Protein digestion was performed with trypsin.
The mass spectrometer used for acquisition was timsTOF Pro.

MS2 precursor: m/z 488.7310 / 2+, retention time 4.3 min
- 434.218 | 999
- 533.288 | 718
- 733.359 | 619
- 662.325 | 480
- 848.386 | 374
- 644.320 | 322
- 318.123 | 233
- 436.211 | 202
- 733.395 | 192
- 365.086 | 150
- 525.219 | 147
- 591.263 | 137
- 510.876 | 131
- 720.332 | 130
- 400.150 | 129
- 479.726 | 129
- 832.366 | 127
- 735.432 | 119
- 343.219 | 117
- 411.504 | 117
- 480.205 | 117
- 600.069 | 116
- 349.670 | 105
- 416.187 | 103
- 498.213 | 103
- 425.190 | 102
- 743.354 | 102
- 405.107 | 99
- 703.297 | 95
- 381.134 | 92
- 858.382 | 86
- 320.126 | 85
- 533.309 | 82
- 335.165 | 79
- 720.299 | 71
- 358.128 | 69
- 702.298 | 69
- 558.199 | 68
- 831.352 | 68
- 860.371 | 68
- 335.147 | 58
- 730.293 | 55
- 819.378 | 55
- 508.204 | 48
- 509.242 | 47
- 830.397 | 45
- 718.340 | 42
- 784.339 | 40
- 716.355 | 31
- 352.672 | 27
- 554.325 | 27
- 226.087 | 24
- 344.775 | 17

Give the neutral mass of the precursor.
First m/z − 1.00728, then × 2: 975.447 Da.

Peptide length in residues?
Its length is 8 residues.

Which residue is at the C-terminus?
R, that is, arginine.

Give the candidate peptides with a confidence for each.
1. QDAEVVC[Carbamidomethyl]R: almost certain

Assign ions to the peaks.
335.147 y2 +C[Carbamidomethyl]R, 434.218 y3 +V, 533.288 y4 +V, 662.325 y5 +E, 733.359 y6 +A, 848.386 y7 +D, 318.123 y2-NH3, 644.320 y5-H2O, 831.352 y7-NH3, 416.187 y7-NH3++, 525.219 b5-H2O, 479.726 parent-H2O++

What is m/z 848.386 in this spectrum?
The peak at m/z 848.386 is the ion y7, which here means the last 7 residues (DAEVVCR), charge 1+.